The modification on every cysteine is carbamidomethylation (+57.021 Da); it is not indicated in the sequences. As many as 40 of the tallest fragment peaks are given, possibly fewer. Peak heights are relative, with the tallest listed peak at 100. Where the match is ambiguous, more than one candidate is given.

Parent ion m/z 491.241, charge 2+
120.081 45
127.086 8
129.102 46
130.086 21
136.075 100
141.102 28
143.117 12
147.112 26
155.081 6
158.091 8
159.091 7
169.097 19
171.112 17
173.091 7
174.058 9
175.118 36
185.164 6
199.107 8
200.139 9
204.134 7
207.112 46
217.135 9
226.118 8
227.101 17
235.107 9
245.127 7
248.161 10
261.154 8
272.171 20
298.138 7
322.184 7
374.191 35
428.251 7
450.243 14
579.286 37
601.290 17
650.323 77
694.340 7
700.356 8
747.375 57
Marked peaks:
* 175.12 = y1
* 322.18 = y2
* 450.24 = y3
* 579.29 = y4
* 650.32 = y5
* 747.38 = y6
* 374.19 = y6++
* 235.11 = b2
* 158.09 = y1-NH3
* 207.11 = a2
* 141.10 = internal-AP-CO
* 169.10 = internal-AP
* 298.14 = internal-PAE
* 120.08 = imm. F
* 136.08 = imm. Y
Leading candidate: YAPAEQFR (99%)
Modified residues: none; Theoretical neutral mass: 980.4716 Da; Matched intensity: 63%; Source protein: Polyhomeotic-like protein 1 (Phc1, Q64028); Position in protein: 812-819; Species: Mus musculus

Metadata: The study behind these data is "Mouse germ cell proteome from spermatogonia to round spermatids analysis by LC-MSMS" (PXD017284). Sample from Mus musculus. Sample conditions: material: male germ cells; fraction: fraction 1. Proteins were proteolysed with trypsin. The peptide ions were fragmented by HCD; the mass spectrometer was Q Exactive HF.